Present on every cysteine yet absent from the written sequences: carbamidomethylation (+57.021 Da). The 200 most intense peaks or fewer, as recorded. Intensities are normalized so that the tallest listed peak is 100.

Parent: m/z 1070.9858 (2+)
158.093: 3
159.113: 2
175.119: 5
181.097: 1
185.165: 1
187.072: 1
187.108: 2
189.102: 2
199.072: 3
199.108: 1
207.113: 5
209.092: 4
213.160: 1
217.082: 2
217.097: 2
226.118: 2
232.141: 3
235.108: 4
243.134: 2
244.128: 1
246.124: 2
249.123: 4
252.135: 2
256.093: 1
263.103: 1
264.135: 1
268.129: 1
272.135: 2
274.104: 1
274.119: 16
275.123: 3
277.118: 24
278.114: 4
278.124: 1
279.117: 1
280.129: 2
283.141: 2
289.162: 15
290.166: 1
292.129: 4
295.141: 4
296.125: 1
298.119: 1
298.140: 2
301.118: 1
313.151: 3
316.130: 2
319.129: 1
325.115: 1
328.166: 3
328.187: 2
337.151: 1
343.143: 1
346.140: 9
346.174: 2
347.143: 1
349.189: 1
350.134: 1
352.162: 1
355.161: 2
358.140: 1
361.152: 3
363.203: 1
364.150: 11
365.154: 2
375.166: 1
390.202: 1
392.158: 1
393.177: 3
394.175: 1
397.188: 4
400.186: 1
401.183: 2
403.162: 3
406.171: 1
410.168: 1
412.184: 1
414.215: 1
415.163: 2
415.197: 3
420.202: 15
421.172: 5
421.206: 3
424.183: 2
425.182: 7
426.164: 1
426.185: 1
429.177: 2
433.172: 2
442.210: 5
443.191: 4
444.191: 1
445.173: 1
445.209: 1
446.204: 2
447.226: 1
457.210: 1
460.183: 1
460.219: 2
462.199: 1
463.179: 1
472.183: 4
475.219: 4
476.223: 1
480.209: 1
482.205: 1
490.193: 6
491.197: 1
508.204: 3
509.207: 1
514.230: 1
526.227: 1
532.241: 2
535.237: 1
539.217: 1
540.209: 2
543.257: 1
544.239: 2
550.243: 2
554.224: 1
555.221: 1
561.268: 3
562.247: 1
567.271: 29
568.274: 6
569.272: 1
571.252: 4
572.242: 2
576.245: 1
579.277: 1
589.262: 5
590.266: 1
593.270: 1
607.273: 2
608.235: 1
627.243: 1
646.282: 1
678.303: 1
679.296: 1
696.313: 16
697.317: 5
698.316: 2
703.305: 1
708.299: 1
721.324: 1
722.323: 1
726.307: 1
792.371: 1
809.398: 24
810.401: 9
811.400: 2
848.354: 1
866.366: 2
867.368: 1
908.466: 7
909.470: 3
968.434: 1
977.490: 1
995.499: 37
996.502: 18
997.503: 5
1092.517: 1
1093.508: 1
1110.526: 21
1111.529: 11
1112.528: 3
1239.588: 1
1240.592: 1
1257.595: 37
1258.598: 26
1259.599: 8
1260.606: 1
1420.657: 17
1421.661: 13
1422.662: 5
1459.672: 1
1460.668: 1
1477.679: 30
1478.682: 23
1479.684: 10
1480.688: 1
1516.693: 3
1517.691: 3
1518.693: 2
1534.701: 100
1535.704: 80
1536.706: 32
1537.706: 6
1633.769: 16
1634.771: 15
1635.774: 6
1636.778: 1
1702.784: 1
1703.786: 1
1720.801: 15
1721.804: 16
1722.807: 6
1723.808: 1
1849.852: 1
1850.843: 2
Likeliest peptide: GSFESVGGYFDSVLEFMGGR [99%]
Modifications: none
Formula: C96H137N23O31S
Calculated mass: 2139.9572 Da
Bond coverage: 17 of 19
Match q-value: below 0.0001
Measured neutral mass: 2139.957 Da
Fragment ions:
y1	175.119
y2	232.141
y3	289.162
y4	420.202
y5	567.271
y6	696.313
y7	809.398
y8	908.466
y9	995.499
y10	1110.526
y11	1257.595
y12	1420.657
y13	1477.679
y14	1534.701
y15	1633.769
y16	1720.801
y17	1849.852
b3	292.129
b4	421.172
b5	508.204
b6	607.273
y1-NH3	158.093
y3-NH3	272.135
y5-NH3	550.243
y6-H2O	678.303
y7-NH3	792.371
y9-H2O	977.490
y10-H2O	1092.517
y10-NH3	1093.508
y11-H2O	1239.588
y13-H2O	1459.672
y14-H2O	1516.693
y16-H2O	1702.784
b3-H2O	274.119
b4-H2O	403.162
b5-H2O	490.193
b6-H2O	589.262
b7-H2O	646.282
b8-H2O	703.305
b9-H2O	866.366
a3	264.135
a4	393.177
a5	480.209
a6	579.277
int SV-CO	159.113
int VL-CO	185.165
int SV	187.108
int ES-H2O	199.072
int SF-CO	207.113
int VL	213.160
int ES	217.082
int SF-H2O	217.097
int SVG-H2O	226.118
int SF	235.108
int LE	243.134
int SVG	244.128
int FE-CO	249.123
int FD	263.103
int FE	277.118
int GGY	278.114
int FM	279.117
int SFE-H2O	346.140
int FDS	350.134
int SFE	364.150
int LEF	390.202
int GGYF	425.182
int YFD	426.164
b3-H2O 13C	275.123
int FE 13C	278.124
y3 13C	290.166
int SFE-H2O 13C	347.143
int SFE 13C	365.154
y4 13C	421.206
int GGYF 13C	426.185
b5-H2O 13C	491.197
b5 13C	509.207
y5 13C	568.274
b6-H2O 13C	590.266
y6 13C	697.317
y6 13C2	698.316
y7 13C	810.401
y7 13C2	811.400
b9-H2O 13C	867.368
y8 13C	909.470
y9 13C	996.502
y9 13C2	997.503
y10 13C	1111.529
y10 13C2	1112.528
y11-H2O 13C	1240.592
y11 13C	1258.598
y11 13C2	1259.599
y11 13C3	1260.606
y12 13C	1421.661
y12 13C2	1422.662
y13-H2O 13C	1460.668
y13 13C	1478.682
y13 13C2	1479.684
y13 13C3	1480.688
y14-H2O 13C	1517.691
y14-H2O 13C2	1518.693
y14 13C	1535.704
y14 13C2	1536.706
y14 13C3	1537.706
y15 13C	1634.771
y15 13C2	1635.774
y15 13C3	1636.778
y16-H2O 13C	1703.786
y16 13C	1721.804
y16 13C2	1722.807
y16 13C3	1723.808
y17 13C	1850.843

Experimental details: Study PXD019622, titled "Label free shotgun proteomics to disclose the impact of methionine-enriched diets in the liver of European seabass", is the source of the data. Material from Dicentrarchus labrax was analysed. Peptides were generated by digestion with trypsin. Mass spectrometer used: Q Exactive.